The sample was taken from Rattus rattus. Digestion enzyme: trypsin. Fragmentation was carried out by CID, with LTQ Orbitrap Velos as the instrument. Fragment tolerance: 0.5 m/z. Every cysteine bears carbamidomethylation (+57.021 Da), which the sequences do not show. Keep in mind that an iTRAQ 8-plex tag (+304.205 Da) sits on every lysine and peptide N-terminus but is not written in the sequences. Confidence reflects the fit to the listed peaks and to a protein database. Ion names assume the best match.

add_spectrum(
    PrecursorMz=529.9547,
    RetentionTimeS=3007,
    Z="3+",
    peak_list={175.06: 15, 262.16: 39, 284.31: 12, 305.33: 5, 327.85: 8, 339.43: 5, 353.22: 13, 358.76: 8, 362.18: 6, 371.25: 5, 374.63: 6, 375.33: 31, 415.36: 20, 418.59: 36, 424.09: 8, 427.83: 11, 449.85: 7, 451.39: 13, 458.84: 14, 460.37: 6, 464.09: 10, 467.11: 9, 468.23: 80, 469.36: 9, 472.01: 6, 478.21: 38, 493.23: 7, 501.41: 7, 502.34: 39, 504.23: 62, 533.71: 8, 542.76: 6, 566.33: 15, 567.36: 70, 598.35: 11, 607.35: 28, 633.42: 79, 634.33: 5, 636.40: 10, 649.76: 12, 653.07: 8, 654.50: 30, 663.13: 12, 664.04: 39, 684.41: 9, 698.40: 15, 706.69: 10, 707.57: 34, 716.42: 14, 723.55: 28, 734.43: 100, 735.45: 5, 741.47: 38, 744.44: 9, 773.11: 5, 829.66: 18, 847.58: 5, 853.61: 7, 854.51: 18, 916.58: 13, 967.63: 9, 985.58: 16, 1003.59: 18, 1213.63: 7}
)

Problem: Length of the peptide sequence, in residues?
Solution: A total of 11 residues.

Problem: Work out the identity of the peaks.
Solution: 175.06 -> y1 +R, 262.16 -> y2 +S, 375.33 -> y3 +I, 504.23 -> y4 +E, 633.42 -> y5 +E, 734.43 -> y6 +T, 847.58 -> y7 +L, 567.36 -> b2 +YV, 284.31 -> b2 2+, 654.50 -> b3 +S, 741.47 -> b4 +S, 854.51 -> b5 +L, 427.83 -> b5 2+, 478.21 -> b6 2+ +T, 542.76 -> b7 2+ +E, 1213.63 -> b8 +E, 607.35 -> b8 2+, 664.04 -> b9 2+ +I, 707.57 -> b10 2+ +S, 716.42 -> y6-H2O, 358.76 -> y6-H2O 2+, 415.36 -> y7-H2O 2+, 458.84 -> y8-H2O 2+, 636.40 -> b3-H2O, 723.55 -> b4-H2O, 533.71 -> b7-H2O 2+, 598.35 -> b8-H2O 2+, 698.40 -> b10-H2O 2+, 468.23 -> b1 or y8 2+, 634.33 -> y5 13C, 735.45 -> y6 13C

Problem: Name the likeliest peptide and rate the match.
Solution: YVSSLTEEISR (near certain)

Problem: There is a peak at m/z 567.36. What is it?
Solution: For m/z 567.36, the assignment is b2: the first 2 residues (YV), charge 1+.

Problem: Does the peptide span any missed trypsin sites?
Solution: Count: 0.

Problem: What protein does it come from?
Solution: Protein ERGIC-53 (Lman1, Q62902, Rattus norvegicus), residues 370 to 380.

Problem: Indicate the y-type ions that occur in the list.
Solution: y1, y2, y3, y4, y5, y6 and y7.